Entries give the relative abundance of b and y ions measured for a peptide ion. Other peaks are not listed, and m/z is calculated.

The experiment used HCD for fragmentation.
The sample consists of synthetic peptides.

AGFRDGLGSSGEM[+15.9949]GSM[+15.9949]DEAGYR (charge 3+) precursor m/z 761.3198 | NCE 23
• 395.204 , 500 = y3
• 466.241 , 250 = y4
• 567.762 , 500 = b12^2
• 574.721 , 750 = y10^2
• 595.283 , 250 = y5
• 641.280 , 500 = b13^2
• 710.310 , 500 = y6
• 711.269 , 250 = y13^2
• 717.368 , 500 = b7
• 774.389 , 250 = b8
• 857.346 , 250 = y7
• 861.421 , 500 = b9
• 944.378 , 500 = y8
• 948.453 , 500 = b10
• 1001.399 , 1000 = y9
• 1005.475 , 250 = b11
• 1134.517 , 500 = b12

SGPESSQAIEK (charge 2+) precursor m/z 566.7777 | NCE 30
• 145.061 , 40 = b2
• 147.113 , 70 = y1
• 242.114 , 50 = b3
• 276.155 , 100 = y2
• 371.156 , 60 = b4
• 389.239 , 40 = y3
• 458.188 , 20 = b5
• 460.277 , 50 = y4
• 494.751 , 1000 = y9^2
• 523.262 , 120 = y10^2
• 588.335 , 50 = y5
• 675.367 , 210 = y6
• 762.399 , 390 = y7
• 857.400 , 20 = b9
• 891.442 , 140 = y8
• 988.495 , 70 = y9

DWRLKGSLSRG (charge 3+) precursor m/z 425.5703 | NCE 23
• 260.148 , 80 = y5^2
• 288.659 , 80 = y6^2
• 302.114 , 80 = b2
• 319.172 , 240 = y3
• 350.200 , 320 = b5^2
• 352.706 , 120 = y7^2
• 378.711 , 200 = b6^2
• 422.227 , 160 = b7^2
• 432.257 , 360 = y4
• 458.215 , 160 = b3
• 487.299 , 360 = y9^2
• 519.289 , 240 = y5
• 571.299 , 240 = b4
• 576.310 , 1000 = y6
• 580.338 , 40 = y10^2
• 699.394 , 120 = b5

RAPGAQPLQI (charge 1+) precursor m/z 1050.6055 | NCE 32
• 228.146 , 160 = b2
• 260.160 , 170 = y2
• 453.257 , 210 = b5
• 470.297 , 570 = y4
• 581.315 , 420 = b6
• 598.356 , 90 = y5
• 791.452 , 180 = b8
• 823.467 , 1000 = y8
• 894.504 , 300 = y9
• 919.511 , 360 = b9

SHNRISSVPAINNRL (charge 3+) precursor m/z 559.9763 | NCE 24
• 132.102 , 18 = y1
• 225.098 , 53 = b2
• 348.183 , 35 = b6^2
• 391.699 , 193 = b7^2
• 399.235 , 1000 = y7^2
• 441.233 , 491 = b8^2
• 448.769 , 35 = y8^2
• 489.759 , 70 = b9^2
• 516.289 , 123 = y4
• 525.278 , 88 = b10^2
• 581.820 , 18 = b11^2
• 629.373 , 123 = y5
• 700.410 , 105 = y6
• 727.415 , 88 = y13^2
• 782.390 , 70 = b7
• 797.463 , 649 = y7
• 881.459 , 421 = b8

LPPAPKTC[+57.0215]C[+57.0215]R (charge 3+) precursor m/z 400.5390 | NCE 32
• 175.119 , 90 = y1
• 211.144 , 90 = b2
• 335.150 , 30 = y2
• 362.665 , 120 = y5^2
• 411.191 , 1000 = y6^2
• 446.710 , 210 = y7^2
• 495.180 , 50 = y3
• 495.236 , 310 = y8^2
• 543.763 , 90 = y9^2
• 596.228 , 400 = y4
• 724.323 , 160 = y5
• 821.376 , 540 = y6
• 892.413 , 70 = y7
• 989.466 , 30 = y8

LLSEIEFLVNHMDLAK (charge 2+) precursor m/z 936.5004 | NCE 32
• 147.113 , 400 = y1
• 218.150 , 400 = y2
• 227.175 , 980 = b2
• 314.207 , 360 = b3
• 331.234 , 290 = y3
• 443.250 , 910 = b4
• 446.261 , 270 = y4
• 556.334 , 140 = b5
• 577.301 , 330 = y5
• 594.316 , 90 = y10^2
• 658.837 , 80 = y11^2
• 685.377 , 140 = b6
• 714.360 , 470 = y6
• 715.379 , 320 = y12^2
• 779.900 , 60 = y13^2
• 823.416 , 480 = y14^2
• 828.403 , 900 = y7
• 832.445 , 180 = b7
• 879.958 , 70 = y15^2
• 927.472 , 950 = y8
• 945.529 , 70 = b8
• 1040.556 , 800 = y9
• 1044.598 , 40 = b9
• 1187.624 , 880 = y10
• 1295.699 , 50 = b11
• 1316.667 , 1000 = y11
• 1429.751 , 390 = y12
• 1541.767 , 130 = b13
• 1558.793 , 90 = y13
• 1645.825 , 320 = y14
• 1725.888 , 30 = b15

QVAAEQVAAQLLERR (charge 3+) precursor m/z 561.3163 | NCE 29
• 166.114 , 39 = y2^2
• 175.119 , 13 = y1
• 228.134 , 53 = b2
• 331.220 , 26 = y2
• 443.267 , 26 = y7^2
• 478.785 , 118 = y8^2
• 528.320 , 145 = y9^2
• 592.349 , 329 = y10^2
• 656.870 , 474 = y11^2
• 692.389 , 368 = y12^2
• 727.907 , 1000 = y13^2
• 777.442 , 79 = y14^2